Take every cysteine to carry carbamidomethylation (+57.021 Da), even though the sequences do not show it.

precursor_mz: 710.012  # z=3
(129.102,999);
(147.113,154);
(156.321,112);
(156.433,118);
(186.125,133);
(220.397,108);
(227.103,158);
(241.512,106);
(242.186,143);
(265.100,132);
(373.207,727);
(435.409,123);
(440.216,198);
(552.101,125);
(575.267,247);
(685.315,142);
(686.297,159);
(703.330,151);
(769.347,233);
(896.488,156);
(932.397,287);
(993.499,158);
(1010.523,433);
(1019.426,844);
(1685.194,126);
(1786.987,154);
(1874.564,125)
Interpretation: KLPLDNSQNVSNDQSDPEK (prob. 0.99)
Theoretical neutral mass: 2127.0080 Da
Explained intensity: 76%
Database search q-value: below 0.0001
Taxon: Trichoplusia ni
Precursor neutral mass: 2127.014 Da
Assignments: y1-H2O+ = 129.102, y9+ = 1019.426, y3+ = 373.207, b9+ = 1010.523, y8+ = 932.397, y5+ = 575.267, int(PLDN) = 440.216, y6-NH3+ = 686.297, int(PE) = 227.103, b9-NH3+ = 993.499, b8+ = 896.488, y1+ = 147.113, y6+ = 703.330, b2+ = 242.186, y6-H2O+ = 685.315

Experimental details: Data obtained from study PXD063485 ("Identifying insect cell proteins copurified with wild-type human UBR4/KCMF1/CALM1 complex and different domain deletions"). The sample material stems from Trichoplusia ni. Experimental condition: strain: High Five cells; material: purified recombinant human UBR4/KCMF1/CALM1 complex with copurified insect proteins; extract: HisTrap affinity and size-exclusion purification. The proteins were cleaved with trypsin. Fragmentation was carried out by HCD, with Orbitrap Exploris 480 as the instrument.